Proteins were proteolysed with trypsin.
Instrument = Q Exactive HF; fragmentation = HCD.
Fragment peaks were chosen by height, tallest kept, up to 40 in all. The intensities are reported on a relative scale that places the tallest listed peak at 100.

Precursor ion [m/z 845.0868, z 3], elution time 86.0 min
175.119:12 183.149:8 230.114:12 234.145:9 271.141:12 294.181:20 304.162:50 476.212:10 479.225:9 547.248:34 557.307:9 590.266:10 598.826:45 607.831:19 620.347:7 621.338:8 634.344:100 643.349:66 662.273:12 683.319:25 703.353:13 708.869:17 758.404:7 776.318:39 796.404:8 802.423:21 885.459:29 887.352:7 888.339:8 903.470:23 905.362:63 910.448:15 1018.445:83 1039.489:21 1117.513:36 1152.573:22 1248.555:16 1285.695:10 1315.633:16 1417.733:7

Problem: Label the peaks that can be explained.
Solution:
* 175.119 = y1
* 304.162 = y2
* 476.212 = y4
* 547.248 = y5
* 662.273 = y6
* 776.318 = y7
* 905.362 = y8
* 1018.445 = y9
* 1117.513 = y10
* 1248.555 = y11
* 590.266 = b5
* 703.353 = b6
* 802.423 = b7
* 903.470 = b8
* 557.307 = b10++
* 607.831 = b11++
* 1285.695 = b12
* 643.349 = b12++
* 708.869 = b13++
* 758.404 = b14++
* 887.352 = y8-H2O
* 888.339 = y8-NH3
* 885.459 = b8-H2O
* 598.826 = b11-H2O++
* 634.344 = b12-H2O++

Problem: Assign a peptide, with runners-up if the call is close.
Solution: SLDHHIVTPLTAMVIENDAGDER
Match confidence: high

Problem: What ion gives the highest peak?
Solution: That peak, m/z 634.344, is b12-H2O++: the first 12 residues (SLDHHIVTPLTA), charge 2+ after loss of water.

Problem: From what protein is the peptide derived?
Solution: Inter-alpha-trypsin inhibitor heavy chain H2 (Itih2, Q61703), residues 616 to 638.

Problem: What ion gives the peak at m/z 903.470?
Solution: The signal at m/z 903.470 is annotated b8: the first 8 residues (SLDHHIVT), charge 1+.